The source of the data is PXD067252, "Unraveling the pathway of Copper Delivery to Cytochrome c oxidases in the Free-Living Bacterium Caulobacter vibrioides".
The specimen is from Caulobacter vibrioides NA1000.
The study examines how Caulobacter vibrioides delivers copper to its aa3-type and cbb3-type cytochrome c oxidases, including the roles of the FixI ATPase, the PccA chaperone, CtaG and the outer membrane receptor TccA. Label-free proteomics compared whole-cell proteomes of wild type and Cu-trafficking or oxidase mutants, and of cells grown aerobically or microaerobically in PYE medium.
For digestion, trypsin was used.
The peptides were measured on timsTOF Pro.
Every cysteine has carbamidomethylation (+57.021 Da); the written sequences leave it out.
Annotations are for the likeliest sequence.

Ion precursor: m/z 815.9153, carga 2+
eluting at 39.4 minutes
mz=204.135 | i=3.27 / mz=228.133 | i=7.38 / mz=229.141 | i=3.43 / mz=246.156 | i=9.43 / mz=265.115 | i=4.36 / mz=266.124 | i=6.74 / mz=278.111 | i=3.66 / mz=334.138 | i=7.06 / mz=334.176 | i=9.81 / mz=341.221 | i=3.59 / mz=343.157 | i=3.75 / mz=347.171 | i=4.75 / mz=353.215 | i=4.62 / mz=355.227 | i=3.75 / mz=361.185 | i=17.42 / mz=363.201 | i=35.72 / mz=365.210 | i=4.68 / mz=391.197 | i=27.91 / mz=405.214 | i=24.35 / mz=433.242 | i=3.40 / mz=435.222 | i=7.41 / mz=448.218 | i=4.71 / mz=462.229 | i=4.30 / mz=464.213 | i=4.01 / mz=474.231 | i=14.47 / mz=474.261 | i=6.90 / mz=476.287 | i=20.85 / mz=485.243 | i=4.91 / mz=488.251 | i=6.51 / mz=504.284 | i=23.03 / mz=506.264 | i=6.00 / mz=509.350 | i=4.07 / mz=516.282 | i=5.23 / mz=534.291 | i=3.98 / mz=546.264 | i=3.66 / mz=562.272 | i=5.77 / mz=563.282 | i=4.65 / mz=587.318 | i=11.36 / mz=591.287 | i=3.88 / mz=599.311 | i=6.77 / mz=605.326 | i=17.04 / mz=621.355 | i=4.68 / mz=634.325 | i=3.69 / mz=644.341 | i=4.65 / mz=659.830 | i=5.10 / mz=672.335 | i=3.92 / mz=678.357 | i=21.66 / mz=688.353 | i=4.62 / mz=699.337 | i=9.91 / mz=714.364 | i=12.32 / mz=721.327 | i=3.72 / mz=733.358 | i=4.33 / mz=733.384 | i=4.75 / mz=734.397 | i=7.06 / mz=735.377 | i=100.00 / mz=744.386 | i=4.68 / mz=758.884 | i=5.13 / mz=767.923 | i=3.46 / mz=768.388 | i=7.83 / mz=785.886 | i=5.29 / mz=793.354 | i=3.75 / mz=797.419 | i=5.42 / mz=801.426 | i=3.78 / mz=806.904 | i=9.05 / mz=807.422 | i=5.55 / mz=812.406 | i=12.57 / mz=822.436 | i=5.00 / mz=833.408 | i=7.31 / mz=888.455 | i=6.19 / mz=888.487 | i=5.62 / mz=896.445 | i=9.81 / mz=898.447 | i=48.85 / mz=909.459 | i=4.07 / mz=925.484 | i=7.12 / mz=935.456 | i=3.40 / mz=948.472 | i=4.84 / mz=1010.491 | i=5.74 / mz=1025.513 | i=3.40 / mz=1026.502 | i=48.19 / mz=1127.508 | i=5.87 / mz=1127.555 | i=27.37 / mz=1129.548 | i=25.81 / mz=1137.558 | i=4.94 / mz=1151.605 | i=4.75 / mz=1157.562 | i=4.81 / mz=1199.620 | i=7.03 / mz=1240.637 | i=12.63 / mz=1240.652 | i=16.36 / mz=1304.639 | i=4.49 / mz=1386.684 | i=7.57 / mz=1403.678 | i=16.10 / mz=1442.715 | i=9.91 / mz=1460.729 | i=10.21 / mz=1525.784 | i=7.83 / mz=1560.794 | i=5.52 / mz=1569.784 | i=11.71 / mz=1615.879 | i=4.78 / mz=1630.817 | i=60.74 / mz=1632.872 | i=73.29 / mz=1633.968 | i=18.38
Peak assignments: 246.156 -> y(2); 361.185 -> y(3); 474.261 -> y(4); 678.357 -> y(6); 735.377 -> y(7); 898.447 -> y(8); 1026.502 -> y(9); 1127.555 -> y(10); 1240.637 -> y(11); 1403.678 -> y(12); 1460.729 -> y(13); 228.133 -> b(3); 391.197 -> b(4); 504.284 -> b(5); 605.326 -> b(6); 733.384 -> b(7); 896.445 -> b(8); 1010.491 -> b(10); 1157.562 -> b(11); 1386.684 -> y(12)-NH3; 1442.715 -> y(13)-H2O; 587.318 -> b(6)-H2O; 935.456 -> b(9)-H2O; 363.201 -> a(4); 476.287 -> a(5); 806.904 -> parent-H2O++; 1630.817 -> parent; 278.111 -> int(YGG); 334.176 -> int(GYL); 433.242 -> int(VGYL); 435.222 -> int(GYLT); 506.264 -> int(YLTQ)
Suggested sequence: AVGYLTQYGGFIDAR 99%
PTMs: none
Calculated mass: 1629.8151 Da
Share of listed intensity explained: 55%
Bond coverage: 12 of 14
Observed mass: 1629.816 Da